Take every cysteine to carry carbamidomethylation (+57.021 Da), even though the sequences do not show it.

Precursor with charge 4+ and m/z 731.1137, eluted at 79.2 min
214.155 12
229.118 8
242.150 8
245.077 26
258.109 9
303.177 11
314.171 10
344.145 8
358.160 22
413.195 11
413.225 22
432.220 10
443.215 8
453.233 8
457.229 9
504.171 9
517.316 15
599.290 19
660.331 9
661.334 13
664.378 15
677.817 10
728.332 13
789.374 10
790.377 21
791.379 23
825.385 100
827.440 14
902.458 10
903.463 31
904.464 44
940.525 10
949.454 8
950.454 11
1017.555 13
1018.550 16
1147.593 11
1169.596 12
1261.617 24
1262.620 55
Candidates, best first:
* QLIDVYEETGHSVIGVQEVPEADTHR (0.60)
Interpreted peaks:
m/z 825.385: y7
m/z 1262.620: y11-H2O
m/z 413.225: y3
m/z 599.290: y5
m/z 728.332: y6
m/z 214.155: a2
m/z 413.195: y7^2
m/z 677.817: b12-H2O^2
m/z 453.233: b4-NH3
m/z 242.150: b2

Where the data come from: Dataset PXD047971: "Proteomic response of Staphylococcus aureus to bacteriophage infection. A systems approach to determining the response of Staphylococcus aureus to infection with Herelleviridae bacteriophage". The sample comes from Staphylococcus aureus. Experimental condition: strain: SA191REV (sequence type 239); material: cells; medium: LB. Protease for the digest: trypsin. These spectra were measured on Q Exactive HF.